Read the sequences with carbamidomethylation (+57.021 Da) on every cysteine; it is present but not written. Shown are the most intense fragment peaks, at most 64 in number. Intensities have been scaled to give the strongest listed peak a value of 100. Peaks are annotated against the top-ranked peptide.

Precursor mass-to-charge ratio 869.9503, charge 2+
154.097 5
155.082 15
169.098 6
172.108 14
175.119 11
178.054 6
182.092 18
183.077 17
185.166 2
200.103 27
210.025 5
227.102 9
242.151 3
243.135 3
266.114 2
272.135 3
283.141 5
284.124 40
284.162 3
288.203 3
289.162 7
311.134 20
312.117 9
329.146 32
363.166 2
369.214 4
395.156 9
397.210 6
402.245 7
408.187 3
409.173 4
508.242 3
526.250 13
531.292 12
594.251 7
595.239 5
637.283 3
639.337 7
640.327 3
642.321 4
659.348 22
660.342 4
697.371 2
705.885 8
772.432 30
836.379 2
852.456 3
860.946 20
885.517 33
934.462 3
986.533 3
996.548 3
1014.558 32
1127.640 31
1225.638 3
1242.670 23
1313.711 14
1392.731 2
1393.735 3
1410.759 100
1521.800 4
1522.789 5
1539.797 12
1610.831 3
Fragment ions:
1410.76,y12
284.12,internal PAD
885.52,y7
1014.56,y8
329.15,b3
1127.64,y9
772.43,y6
200.10,b2
1242.67,y10
659.35,y5
860.95,prec-H2O²⁺
311.13,b3-H2O
182.09,b2-H2O
183.08,b2-NH3
172.11,a2
1313.71,y11
526.25,internal PADLE
531.29,y4
1539.80,y13
175.12,y1
227.10,internal EP
312.12,b3-NH3
705.89,y12²⁺
639.34,internal PADLEL
402.25,y3
594.25,b6-H2O
289.16,y2
169.10,internal PA
397.21,internal PADL
595.24,b6-NH3
1521.80,y13-H2O
409.17,b4-NH3
642.32,y5-NH3
243.14,internal LE
1393.74,y12-NH3
242.15,internal LQ
996.55,y8-H2O
1225.64,y10-NH3
408.19,b4-H2O
272.14,y2-NH3
1610.83,y14
836.38,b8-H2O
697.37,y12-NH3²⁺
Possible peptides:
  QAEPADLELLQELNR, 99%
Theoretical neutral mass: 1737.8897 Da
Precursor error: -2.1 ppm

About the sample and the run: Sample: Homo sapiens. Experimental condition: strain: HEK293T; material: cells; genotype: overexpression of GFP-USF2; treatment: GFP-Trap pull-down (bait GFP-USF2); extract: GFP-Trap eluate. Proteolysis was carried out with trypsin. The measurements used Orbitrap Exploris 240 as the mass spectrometer and HCD for fragmentation.